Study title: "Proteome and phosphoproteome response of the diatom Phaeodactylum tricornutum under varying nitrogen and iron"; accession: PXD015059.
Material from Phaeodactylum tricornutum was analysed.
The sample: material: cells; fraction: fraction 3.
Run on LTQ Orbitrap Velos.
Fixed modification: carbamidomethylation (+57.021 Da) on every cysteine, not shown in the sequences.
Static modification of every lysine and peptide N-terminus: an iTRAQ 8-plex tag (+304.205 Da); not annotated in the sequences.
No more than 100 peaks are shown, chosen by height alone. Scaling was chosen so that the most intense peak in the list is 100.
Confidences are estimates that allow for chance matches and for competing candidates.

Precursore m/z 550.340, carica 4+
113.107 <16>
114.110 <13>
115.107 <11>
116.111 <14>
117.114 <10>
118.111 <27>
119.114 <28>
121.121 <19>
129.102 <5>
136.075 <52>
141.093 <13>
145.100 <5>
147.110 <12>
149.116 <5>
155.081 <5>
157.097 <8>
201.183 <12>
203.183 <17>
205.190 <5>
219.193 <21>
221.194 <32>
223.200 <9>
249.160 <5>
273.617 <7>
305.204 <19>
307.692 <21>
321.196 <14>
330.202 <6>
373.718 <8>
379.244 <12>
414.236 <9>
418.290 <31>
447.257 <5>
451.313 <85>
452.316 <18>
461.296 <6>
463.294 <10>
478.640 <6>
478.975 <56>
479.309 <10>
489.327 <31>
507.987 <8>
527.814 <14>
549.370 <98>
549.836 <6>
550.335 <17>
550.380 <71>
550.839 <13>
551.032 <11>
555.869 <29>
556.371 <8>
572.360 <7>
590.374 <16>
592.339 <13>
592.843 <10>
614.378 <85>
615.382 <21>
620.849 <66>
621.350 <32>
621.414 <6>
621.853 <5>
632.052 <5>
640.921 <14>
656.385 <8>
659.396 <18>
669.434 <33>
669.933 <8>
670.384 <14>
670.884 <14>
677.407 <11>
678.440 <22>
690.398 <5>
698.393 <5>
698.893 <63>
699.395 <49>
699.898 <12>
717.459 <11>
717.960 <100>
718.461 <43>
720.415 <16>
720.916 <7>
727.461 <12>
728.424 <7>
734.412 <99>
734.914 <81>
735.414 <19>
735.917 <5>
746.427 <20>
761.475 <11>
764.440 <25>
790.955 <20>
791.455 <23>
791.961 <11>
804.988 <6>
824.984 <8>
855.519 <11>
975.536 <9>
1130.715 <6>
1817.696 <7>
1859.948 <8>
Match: IATSSPGGIKGAVK
Assignment confidence: near certain
PTMs: only the fixed ones
Chemical formula: C77[13C]21H172N25[15N]3O27
Cleavages seen: 13 of 13
Observed mass: 2197.331 Da
Fragment assignments: 113.107 -> reporter; 114.110 -> reporter; 115.107 -> reporter; 116.111 -> reporter; 117.114 -> reporter; 118.111 -> reporter; 119.114 -> reporter; 121.121 -> reporter; 305.204 -> whole tag; 418.290 -> b1; 451.313 -> y1; 452.316 -> y1 13C; 478.975 -> y9+++; 479.309 -> y9+++ 13C; 489.327 -> b2; 507.987 -> y10+++; 550.335 -> parent++++; 555.869 -> y5++; 556.371 -> y5++ 13C; 572.360 -> b3-H2O; 590.374 -> b3; 621.414 -> y3; 640.921 -> y7++; 659.396 -> b4-H2O; 669.434 -> y8++; 669.933 -> y8++ 13C; 677.407 -> b4; 678.440 -> y4; 717.960 -> y9++; 718.461 -> y9++ 13C; 746.427 -> b5-H2O; 761.475 -> y10++; 764.440 -> b5; 804.988 -> y11++; 824.984 -> b12++; 855.519 -> y12++; 975.536 -> b8